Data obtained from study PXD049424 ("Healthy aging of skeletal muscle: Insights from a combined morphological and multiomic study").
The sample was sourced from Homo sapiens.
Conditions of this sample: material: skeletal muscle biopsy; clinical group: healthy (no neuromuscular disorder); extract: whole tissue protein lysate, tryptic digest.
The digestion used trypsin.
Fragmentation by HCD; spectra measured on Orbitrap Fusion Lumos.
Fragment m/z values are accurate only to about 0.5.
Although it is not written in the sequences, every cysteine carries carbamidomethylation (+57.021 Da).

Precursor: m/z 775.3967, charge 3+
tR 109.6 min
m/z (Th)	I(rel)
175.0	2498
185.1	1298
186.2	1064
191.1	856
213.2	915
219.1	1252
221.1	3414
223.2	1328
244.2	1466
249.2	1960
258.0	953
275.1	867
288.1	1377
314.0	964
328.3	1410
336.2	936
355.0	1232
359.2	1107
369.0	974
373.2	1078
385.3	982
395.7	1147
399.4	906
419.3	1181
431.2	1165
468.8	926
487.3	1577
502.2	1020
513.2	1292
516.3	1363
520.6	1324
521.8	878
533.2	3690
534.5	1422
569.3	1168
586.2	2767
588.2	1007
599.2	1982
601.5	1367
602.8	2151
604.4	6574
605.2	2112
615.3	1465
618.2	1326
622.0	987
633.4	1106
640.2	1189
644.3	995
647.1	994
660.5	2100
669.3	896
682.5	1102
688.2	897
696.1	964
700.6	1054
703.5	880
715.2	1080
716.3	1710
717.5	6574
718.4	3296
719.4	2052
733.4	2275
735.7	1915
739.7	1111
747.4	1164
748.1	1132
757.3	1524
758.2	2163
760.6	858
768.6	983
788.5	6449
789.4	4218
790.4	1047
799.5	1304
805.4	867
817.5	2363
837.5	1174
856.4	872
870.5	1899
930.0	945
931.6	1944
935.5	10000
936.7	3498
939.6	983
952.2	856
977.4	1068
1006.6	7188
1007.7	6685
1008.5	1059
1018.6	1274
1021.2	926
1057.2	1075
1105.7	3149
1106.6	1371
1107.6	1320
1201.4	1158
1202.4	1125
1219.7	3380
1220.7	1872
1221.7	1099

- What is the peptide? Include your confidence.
  TFSLANVGADENVAFALANMLR (prob. 0.99)

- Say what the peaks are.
  221.1 → a2
249.2 → b2
336.2 → b3
419.3 → y3
516.3 → y4-NH3
533.2 → y4
604.4 → y5
605.2 → y5 iso1
717.5 → y6
718.4 → y6 iso1
733.4 → b7
788.5 → y7
789.4 → y7 iso1
935.5 → y8
936.7 → y8 iso1
1006.6 → y9
1105.7 → y10
1106.6 → y10 iso1
1219.7 → y11
1220.7 → y11 iso1

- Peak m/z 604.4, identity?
  m/z 604.4 is identified as y5, representing the last 5 residues (ANMLR), charge 1+.

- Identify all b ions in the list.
  b2, b3 and b7.